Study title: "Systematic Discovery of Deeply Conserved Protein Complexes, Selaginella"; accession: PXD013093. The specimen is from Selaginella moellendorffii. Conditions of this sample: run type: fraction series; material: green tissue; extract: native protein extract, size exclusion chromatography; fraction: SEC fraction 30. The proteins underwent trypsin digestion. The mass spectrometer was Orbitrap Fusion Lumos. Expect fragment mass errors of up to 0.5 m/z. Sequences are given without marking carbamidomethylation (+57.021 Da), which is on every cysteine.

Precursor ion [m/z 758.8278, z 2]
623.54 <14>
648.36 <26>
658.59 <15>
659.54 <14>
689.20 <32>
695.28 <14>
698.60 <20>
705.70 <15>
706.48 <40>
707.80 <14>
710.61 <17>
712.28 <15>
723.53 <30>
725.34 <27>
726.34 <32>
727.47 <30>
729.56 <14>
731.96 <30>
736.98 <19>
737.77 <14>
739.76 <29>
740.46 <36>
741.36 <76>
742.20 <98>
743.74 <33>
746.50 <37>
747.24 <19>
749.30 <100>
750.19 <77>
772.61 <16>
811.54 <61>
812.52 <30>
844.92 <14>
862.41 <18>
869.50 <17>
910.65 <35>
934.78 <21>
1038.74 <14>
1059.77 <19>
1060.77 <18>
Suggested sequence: ADEYQVYEEQDK
Chance of being right: 0.60
Not ruled out: something unlisted (prob. 0.40)
Interpreted peaks: y5+ (648.36); y6+ (811.54); y7+ (910.65); y8+ (1038.74); y11++ (723.53); b6+ (706.48); b7+ (869.50); y6+ 13C (812.52)